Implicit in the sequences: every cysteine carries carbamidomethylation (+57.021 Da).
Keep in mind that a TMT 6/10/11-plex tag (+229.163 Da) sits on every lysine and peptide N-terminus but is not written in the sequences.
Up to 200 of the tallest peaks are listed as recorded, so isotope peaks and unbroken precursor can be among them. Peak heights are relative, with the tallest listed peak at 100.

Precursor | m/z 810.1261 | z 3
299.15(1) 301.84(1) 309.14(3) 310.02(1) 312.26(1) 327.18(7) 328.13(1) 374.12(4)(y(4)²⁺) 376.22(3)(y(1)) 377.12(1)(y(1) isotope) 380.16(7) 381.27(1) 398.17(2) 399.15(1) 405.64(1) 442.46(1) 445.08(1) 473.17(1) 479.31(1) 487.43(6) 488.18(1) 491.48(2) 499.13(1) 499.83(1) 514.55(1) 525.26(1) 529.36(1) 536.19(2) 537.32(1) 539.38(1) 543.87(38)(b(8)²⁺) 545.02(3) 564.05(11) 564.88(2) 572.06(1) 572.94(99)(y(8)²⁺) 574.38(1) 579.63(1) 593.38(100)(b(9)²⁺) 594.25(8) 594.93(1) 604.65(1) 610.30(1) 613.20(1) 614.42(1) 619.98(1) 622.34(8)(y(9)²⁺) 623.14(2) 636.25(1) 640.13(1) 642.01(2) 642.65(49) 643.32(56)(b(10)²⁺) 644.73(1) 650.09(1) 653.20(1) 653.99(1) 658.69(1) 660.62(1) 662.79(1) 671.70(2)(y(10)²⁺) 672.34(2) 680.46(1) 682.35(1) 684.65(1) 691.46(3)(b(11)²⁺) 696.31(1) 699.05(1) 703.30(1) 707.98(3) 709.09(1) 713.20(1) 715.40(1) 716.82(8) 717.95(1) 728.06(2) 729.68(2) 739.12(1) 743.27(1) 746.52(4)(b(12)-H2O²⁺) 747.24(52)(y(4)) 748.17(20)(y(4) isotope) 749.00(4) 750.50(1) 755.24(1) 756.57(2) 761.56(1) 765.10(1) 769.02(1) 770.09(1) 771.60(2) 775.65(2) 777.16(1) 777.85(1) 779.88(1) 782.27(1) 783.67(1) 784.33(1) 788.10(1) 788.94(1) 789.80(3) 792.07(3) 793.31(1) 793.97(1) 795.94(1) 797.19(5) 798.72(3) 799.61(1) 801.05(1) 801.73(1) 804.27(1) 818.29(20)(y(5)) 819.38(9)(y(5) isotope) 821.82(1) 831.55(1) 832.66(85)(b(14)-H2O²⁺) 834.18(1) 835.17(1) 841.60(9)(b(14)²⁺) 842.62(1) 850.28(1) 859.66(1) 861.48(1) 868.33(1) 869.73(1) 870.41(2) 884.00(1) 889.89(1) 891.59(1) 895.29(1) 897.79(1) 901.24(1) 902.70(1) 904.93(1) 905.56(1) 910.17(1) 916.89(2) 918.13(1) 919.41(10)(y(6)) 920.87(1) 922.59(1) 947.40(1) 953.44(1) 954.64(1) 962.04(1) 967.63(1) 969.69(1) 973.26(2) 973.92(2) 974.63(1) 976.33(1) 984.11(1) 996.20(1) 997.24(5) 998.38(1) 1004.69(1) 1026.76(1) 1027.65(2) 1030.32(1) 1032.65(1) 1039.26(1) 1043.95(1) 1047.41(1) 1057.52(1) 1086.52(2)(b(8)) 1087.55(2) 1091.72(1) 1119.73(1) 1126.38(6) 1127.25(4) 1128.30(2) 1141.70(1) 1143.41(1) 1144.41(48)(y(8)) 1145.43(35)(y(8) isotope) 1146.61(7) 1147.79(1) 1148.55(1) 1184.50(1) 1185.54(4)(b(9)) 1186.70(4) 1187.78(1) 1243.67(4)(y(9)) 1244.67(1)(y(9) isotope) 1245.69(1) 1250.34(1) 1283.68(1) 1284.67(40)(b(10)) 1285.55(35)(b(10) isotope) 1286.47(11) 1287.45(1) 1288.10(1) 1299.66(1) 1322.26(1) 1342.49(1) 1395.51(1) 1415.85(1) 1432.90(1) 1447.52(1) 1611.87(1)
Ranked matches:
  LEGIPAYIVVPQTAPNCK (prob. 99%)
Chemical formula: C105[13C]8H184N24[15N]2O30S
Cleavages seen: 8 of 17
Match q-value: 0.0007
From protein: Serine racemase (Srr, Q9QZX7)
Organism: Mus musculus
Residues whose order the peaks leave open: L1-I8, P15-C17

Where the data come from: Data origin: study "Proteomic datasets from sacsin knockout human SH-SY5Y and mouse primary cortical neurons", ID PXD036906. The sample under study is from Mus musculus. The digestion used trypsin. Fragmentation by CID. Fragment tolerance: 0.5 m/z.